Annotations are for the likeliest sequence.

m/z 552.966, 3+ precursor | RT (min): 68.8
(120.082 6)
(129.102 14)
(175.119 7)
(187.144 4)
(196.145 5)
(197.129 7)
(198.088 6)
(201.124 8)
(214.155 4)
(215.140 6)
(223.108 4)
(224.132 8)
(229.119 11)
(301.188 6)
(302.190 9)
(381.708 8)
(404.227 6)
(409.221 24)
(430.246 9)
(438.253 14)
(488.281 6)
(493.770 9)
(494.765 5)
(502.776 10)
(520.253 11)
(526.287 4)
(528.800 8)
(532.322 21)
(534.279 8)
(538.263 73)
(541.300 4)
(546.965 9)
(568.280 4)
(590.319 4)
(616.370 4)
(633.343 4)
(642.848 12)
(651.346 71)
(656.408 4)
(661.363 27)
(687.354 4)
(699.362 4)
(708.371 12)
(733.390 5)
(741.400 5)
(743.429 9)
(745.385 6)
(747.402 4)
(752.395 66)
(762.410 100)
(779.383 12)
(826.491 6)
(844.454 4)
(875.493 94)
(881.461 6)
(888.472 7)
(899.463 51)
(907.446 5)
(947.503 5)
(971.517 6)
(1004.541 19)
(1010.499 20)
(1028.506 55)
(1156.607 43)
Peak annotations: [(120.082, "imm. F"), (175.119, "y1"), (187.144, "int TL-CO"), (197.129, "int TL-H2O"), (214.155, "a2"), (215.140, "int TL"), (409.221, "y3"), (494.765, "b8-H2O(2+)"), (520.253, "y4-H2O"), (538.263, "y4"), (546.965, "prec-H2O(3+)"), (642.848, "y10(2+)"), (651.346, "y5"), (699.362, "y11-H2O(2+)"), (708.371, "y11(2+)"), (741.400, "b6-NH3"), (752.395, "y6"), (888.472, "b7-NH3"), (899.463, "y7"), (1010.499, "y8-H2O"), (1028.506, "y8"), (1156.607, "y9")]
Top candidate: QLMKKEFTLEFSR
Posterior probability: 99%
Mods: none | Bonds covered: 10 of 12 | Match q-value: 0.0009 | Observed mass: 1655.876 Da | Residues whose order the peaks leave open: Q1-L2, F11-S12

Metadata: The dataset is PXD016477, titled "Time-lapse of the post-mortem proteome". The sample analysed here came from Mus musculus. Sample conditions: strain: CBB6F1; material: mandible (dentary); genotype: wild type; treatment: post-mortem at 21 °C; time: 24 h post-mortem. Enzyme used for proteolysis: trypsin. The experiment used Q Exactive as its mass spectrometer.